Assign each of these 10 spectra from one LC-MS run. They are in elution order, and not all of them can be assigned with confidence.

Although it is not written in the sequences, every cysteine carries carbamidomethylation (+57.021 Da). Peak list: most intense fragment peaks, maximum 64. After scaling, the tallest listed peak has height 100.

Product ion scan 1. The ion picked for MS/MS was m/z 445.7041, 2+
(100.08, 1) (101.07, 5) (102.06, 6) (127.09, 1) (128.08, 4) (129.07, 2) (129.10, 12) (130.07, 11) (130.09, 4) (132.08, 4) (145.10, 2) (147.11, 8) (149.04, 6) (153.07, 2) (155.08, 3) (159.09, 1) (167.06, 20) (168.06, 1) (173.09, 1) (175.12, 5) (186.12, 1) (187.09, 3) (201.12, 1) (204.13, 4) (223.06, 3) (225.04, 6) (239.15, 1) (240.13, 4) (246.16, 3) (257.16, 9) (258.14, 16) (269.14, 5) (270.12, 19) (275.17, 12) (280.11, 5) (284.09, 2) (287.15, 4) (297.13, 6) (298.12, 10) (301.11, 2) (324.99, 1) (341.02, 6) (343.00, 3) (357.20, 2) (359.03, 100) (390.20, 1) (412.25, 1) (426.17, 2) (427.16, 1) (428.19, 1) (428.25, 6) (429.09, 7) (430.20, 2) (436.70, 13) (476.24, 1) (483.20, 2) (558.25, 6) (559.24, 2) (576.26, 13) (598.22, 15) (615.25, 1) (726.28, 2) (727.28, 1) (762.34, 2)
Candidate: QWEGDQK - fairly high
Mods: none; Theoretical neutral mass: 889.3930 Da; Mass error: +0.7 ppm; Neutral mass: 889.394 Da
Peak annotations: {"101.07": "a1", "102.06": "immonium E", "129.10": "y1-H2O", "130.09": "y1-NH3", "147.11": "y1", "159.09": "immonium W", "257.16": "y2-H2O", "258.14": "y2-NH3", "275.17": "y2", "287.15": "a2", "297.13": "b2-H2O", "298.12": "b2-NH3", "301.11": "int. GDQ", "390.20": "y3", "426.17": "b3-H2O", "427.16": "b3-NH3", "436.70": "precursor-H2O^2+", "483.20": "b4-H2O", "558.25": "y5-H2O", "559.24": "y5-NH3", "576.26": "y5", "598.22": "b5-H2O", "726.28": "b6-H2O", "762.34": "y6"}

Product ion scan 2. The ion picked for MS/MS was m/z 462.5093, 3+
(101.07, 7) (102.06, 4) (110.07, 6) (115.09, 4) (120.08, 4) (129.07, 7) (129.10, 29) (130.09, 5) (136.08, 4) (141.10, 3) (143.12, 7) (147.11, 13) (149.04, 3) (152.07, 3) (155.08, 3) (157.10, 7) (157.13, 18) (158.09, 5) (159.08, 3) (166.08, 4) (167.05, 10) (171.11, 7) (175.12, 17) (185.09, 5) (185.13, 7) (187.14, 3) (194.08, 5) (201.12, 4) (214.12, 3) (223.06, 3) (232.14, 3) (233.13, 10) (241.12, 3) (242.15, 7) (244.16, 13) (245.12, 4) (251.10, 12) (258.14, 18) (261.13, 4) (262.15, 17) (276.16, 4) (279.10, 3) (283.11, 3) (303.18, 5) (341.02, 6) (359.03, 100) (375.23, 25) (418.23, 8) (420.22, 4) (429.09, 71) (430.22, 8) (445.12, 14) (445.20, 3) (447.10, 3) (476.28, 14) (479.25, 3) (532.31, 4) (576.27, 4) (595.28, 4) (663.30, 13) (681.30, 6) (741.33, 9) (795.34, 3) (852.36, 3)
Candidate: no reliable match
Neutral mass: 1384.506 Da

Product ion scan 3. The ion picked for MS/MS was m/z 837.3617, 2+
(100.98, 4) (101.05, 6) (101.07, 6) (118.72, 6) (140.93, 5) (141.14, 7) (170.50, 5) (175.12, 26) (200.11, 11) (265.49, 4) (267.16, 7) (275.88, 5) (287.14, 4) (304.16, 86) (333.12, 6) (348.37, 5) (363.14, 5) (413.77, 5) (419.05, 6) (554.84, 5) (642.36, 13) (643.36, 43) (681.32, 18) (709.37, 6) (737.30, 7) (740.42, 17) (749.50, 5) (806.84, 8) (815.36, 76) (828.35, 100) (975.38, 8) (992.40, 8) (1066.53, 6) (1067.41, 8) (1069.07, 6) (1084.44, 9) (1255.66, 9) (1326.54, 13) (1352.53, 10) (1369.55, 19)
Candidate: none found
Neutral mass: 1672.709 Da

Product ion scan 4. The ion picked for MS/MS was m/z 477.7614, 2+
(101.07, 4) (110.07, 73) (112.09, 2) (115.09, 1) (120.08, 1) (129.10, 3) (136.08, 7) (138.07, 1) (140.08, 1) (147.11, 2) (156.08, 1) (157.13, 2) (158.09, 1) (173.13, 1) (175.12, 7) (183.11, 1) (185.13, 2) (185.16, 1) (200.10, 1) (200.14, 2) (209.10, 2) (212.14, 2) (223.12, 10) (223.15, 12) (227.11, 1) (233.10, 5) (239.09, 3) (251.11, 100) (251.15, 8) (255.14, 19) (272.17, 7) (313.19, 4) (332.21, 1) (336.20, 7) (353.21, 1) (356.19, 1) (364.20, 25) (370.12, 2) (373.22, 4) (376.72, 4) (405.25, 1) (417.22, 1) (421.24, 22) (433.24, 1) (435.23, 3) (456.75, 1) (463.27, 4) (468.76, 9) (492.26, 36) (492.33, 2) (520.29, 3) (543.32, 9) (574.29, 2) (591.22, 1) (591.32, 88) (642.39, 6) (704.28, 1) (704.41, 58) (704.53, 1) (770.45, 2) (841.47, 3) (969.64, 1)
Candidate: none found
Neutral mass: 953.508 Da

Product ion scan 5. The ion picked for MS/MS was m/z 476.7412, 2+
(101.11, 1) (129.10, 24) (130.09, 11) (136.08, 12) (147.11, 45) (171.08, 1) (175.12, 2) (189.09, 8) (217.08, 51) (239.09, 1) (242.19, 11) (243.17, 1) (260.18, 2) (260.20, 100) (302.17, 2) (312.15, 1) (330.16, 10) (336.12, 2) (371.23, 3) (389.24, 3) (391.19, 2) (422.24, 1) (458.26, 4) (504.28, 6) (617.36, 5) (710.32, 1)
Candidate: REYDELK - fairly high
Mods: none; Theoretical neutral mass: 951.4662 Da; Mass error: +1.8 ppm; Neutral mass: 951.468 Da
Peak annotations: {"101.11": "immonium K", "129.10": "y1-H2O", "130.09": "y1-NH3", "136.08": "immonium Y", "147.11": "y1", "242.19": "y2-H2O", "243.17": "y2-NH3", "260.20": "y2", "371.23": "y3-H2O", "389.24": "y3", "504.28": "y4"}

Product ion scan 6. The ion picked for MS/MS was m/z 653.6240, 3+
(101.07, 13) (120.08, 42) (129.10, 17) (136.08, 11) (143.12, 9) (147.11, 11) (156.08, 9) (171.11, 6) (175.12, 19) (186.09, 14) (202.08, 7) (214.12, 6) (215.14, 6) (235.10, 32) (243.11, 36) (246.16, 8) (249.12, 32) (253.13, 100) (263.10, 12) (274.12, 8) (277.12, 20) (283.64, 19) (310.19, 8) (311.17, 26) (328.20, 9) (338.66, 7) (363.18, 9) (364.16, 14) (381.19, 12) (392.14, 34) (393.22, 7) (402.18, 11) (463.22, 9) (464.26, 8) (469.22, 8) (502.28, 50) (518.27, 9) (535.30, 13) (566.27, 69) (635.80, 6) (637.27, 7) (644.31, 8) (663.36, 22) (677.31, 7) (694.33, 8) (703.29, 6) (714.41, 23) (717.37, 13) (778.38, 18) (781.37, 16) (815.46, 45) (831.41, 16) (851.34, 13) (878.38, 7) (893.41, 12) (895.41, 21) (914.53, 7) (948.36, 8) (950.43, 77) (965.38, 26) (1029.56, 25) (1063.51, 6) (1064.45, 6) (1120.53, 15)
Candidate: unassigned
Neutral mass: 1957.850 Da
A peptide near this m/z would explain some peaks: ANGLGDDGAAAFAR, charge 2, m/z 653.31; its peaks: y1 175.12, b2 186.09, b3 243.11, y2 246.16, y3 393.22, y4 464.26, y5 535.30, y7 663.36, y8 778.38, y9 893.41, y10 950.43, y11 1063.51, y12 1120.53

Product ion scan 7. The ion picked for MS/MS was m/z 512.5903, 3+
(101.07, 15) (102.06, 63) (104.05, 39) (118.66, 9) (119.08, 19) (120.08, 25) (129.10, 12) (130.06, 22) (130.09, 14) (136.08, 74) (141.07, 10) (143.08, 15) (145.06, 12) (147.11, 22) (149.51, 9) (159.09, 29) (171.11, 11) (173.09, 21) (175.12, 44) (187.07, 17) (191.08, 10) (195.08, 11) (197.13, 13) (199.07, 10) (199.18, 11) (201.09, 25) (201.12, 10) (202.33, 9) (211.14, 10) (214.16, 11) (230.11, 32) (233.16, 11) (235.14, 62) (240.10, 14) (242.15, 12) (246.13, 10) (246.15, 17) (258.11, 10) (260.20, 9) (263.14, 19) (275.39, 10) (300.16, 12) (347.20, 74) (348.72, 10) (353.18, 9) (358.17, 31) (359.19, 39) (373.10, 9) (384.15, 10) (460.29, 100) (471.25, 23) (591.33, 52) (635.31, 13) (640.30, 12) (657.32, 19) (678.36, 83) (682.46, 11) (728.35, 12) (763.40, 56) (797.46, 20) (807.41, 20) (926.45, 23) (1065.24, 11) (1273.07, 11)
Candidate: unidentified
Neutral mass: 1534.749 Da

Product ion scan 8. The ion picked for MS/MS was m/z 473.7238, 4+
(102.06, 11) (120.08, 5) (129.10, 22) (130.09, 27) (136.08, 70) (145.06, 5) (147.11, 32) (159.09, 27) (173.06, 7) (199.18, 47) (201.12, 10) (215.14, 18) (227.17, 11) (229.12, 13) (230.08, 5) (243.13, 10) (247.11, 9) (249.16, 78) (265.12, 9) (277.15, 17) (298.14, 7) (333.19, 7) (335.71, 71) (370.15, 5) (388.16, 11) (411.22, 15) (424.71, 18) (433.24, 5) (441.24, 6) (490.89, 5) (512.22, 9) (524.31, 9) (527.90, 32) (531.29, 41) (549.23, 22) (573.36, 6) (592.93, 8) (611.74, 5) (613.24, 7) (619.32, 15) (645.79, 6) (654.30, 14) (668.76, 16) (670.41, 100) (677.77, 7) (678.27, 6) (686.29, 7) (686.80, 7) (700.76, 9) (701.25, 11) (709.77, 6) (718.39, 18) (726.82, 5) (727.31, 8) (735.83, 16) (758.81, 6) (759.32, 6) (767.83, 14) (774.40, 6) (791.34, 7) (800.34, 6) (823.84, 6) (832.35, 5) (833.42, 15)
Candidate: no confident match
Neutral mass: 1890.866 Da

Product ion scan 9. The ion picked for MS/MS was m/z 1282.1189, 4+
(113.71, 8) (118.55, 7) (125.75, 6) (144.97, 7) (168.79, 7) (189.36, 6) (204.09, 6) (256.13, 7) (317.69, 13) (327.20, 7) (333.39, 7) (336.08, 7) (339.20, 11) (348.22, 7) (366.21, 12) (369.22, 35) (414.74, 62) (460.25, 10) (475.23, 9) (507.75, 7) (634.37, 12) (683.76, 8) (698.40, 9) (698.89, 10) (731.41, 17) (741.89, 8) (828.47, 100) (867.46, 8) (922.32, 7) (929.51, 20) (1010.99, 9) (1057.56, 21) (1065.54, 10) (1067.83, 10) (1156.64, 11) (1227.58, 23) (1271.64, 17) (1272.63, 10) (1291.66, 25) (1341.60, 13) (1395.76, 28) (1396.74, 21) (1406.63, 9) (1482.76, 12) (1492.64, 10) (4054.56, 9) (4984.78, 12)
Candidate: unidentified
Neutral mass: 5124.446 Da

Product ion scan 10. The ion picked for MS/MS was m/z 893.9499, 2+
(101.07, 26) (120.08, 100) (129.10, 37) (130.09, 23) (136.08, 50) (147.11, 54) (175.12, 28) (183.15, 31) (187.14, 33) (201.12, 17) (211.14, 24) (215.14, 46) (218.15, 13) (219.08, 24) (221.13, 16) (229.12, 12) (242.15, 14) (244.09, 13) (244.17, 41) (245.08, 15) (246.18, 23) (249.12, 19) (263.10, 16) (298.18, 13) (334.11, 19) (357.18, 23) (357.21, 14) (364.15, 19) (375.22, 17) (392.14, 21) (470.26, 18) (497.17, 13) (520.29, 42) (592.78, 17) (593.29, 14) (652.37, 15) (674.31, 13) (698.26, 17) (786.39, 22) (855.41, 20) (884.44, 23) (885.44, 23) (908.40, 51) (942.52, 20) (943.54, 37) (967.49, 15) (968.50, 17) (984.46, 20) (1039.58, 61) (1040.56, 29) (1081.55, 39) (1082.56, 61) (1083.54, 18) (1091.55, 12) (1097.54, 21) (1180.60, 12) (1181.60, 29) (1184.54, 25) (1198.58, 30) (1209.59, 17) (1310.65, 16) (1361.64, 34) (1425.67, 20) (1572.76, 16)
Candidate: no reliable match
Neutral mass: 1785.885 Da

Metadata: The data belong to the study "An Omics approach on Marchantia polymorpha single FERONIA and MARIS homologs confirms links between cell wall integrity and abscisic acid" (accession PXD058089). Taxon: Marchantia polymorpha. Cleaved with trypsin. The fragmentation method was HCD, and the measurements were made on Q Exactive Plus.